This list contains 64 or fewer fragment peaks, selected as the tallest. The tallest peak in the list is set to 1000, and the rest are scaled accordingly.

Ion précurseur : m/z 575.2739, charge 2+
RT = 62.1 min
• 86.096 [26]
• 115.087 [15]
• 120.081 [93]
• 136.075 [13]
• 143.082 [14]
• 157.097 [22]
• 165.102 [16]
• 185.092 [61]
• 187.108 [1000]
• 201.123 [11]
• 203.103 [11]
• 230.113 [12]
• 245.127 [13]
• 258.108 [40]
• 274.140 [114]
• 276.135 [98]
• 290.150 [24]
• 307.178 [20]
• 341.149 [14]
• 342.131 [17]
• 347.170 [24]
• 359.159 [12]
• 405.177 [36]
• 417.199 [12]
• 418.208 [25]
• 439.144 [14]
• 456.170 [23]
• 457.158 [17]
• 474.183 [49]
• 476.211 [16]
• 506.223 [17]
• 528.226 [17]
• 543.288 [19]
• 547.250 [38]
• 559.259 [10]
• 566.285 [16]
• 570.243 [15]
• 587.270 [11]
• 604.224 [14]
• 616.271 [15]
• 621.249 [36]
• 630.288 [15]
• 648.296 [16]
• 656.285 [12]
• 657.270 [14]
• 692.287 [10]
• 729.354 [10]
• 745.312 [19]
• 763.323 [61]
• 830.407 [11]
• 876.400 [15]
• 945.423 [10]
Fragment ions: y2 (187.108), y3 (274.140), b2 (143.082), b3 (290.150), b4 (418.208), b5 (547.250), b6 (648.296), b7 (763.323), b8 (876.400), b6-H2O (630.288), b7-H2O (745.312), b9-H2O (945.423), a2 (115.087), internal SP-CO (157.097), internal SP (185.092), internal IS (201.123), internal QE-CO (230.113), internal QE (258.108), internal FQ (276.135), internal AFQ (347.170), internal FQE (405.177), internal TDIS (417.199), internal QETD (474.183), internal AFQE (476.211), internal FQET (506.223), imm(L/I) (86.096), imm(F) (120.081)
Leading candidate: AAFQETDISPA
Confidence in the match: 99%
Modifications: none
Monoisotopic mass: 1148.5350 Da
Share of listed intensity explained: 83%
Backbone bonds with an ion: 8 of 10
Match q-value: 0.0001
Protein: Delta-aminolevulinic acid dehydratase 1, chloroplastic (HEMB1, Q9SFH9)
Organism: Arabidopsis thaliana
Precursor neutral mass: 1148.533 Da
Specificity: one end was not made by the enzyme
Residues the ladder does not order: P10-A11

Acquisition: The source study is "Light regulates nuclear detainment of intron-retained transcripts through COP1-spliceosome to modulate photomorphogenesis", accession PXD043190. Derived from Arabidopsis thaliana. Cleaved with trypsin. Spectra from Orbitrap Fusion, fragmentation method HCD.